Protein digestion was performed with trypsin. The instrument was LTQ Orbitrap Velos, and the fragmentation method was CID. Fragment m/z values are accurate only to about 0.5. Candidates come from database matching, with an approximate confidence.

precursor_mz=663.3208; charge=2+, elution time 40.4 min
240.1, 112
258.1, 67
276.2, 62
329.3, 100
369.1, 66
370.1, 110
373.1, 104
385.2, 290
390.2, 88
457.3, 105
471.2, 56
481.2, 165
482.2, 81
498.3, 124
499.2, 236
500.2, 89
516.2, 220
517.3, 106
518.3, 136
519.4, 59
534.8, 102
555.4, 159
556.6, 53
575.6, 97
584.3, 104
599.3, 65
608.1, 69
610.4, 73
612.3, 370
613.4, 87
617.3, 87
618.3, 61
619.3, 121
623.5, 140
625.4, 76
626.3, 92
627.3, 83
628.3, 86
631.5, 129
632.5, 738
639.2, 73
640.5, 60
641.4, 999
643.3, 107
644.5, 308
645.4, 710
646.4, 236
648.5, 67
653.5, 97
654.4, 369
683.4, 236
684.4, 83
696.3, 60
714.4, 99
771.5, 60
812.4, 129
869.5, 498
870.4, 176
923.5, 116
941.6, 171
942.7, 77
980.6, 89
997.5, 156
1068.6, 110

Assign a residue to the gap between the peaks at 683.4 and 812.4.
With a residue mass of 129.0, glutamate (E) matches the gap of 129.0.

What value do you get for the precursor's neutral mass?
Neutral mass = 2 × (m/z − 1.00728) = 1324.627 Da.

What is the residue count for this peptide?
Residue count: 14.

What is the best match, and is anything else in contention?
ASVAQGEAGGITQH
Confidence: 99%
Alternative assignments: none found

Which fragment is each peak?
ion	m/z
y9	869.5
y6	612.3
precursor-H2O(2+)	654.4
y3	385.2
y7	683.4
y9 13C	870.4
b11	941.6
y4-NH3	481.2
y5	555.4
y10	997.5
y8	812.4
y4	498.3
b11-H2O	923.5
b3-H2O	240.1
y11	1068.6
b7	643.3
b5	457.3
y12(2+)	584.3
y11(2+)	534.8
b4	329.3
b8	714.4
b7-NH3	626.3
y6 13C	613.4
y7 13C	684.4
b11 13C	942.7
b7-H2O	625.4
b3	258.1
b9	771.5
b8-H2O	696.3

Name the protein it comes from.
Translation initiation factor IF-2 (infB, Q1DAM6), residues 595 to 608.